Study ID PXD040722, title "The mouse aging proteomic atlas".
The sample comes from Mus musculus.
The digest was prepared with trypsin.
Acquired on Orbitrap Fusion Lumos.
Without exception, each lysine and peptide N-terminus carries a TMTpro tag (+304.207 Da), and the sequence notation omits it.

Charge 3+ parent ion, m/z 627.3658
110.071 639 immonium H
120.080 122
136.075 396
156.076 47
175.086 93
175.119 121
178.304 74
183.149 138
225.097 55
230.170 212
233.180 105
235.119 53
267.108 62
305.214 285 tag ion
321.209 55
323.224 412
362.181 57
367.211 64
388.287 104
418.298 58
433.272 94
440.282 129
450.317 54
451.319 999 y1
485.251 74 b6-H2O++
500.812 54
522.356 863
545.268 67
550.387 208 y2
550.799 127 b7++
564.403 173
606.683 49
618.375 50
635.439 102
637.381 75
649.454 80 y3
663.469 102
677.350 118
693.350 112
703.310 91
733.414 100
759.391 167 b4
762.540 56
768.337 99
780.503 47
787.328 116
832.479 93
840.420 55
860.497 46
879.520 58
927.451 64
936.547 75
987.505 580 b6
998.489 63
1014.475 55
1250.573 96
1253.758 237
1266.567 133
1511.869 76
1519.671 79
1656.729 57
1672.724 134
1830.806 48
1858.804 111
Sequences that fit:
  THTDLDLMVVK (confidence 0.99)
Modifications: only the fixed ones
Error: +1.1 ppm
Intensity explained: 34%
Bond coverage: 6 of 10
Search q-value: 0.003
Observed mass: 1879.076 Da
Residues whose order the peaks leave open: T1-D4, L5-D6